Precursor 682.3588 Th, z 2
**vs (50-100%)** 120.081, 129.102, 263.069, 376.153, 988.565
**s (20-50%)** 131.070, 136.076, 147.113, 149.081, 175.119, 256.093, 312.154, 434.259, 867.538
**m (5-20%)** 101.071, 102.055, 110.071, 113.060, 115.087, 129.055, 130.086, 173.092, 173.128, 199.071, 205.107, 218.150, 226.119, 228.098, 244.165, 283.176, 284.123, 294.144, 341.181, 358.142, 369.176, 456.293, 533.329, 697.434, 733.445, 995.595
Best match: M[Oxidation]DLPSATVVSTVK - almost certain
PTMs: oxidation on M1; Chemical formula: C58H102N14O21S; Calculated mass: 1362.7065 Da; Matched intensity: 50%; Backbone bonds with an ion: 6 of 12; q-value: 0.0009; From protein: Keratin, type II cytoskeletal 80 (Krt80, Q0VBK2); Protein positions: 394-406; Order taken from the database: M1-D2, P4-A6, T7-V8, S10-V12
Peak assignments:
ion	m/z
y1-H2O	129.102
y1-NH3	130.086
y1	147.113
b2-CH4SO	199.071
b2	263.069
b3-CH4SO	312.154
b3-H2O	358.142
b3	376.153
y4	434.259
y5	533.329
y7	733.445
y10	988.565

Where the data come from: The specimen is from Mus musculus. The sample: strain: Fh1fl/fl cell line; material: cells; genotype: wild type (Fh1 floxed); time: 48 hours culture; extract: RIME immunoprecipitation, on-bead tryptic digest. Protease for the digest: trypsin. Run on Q Exactive HF, fragmented with HCD.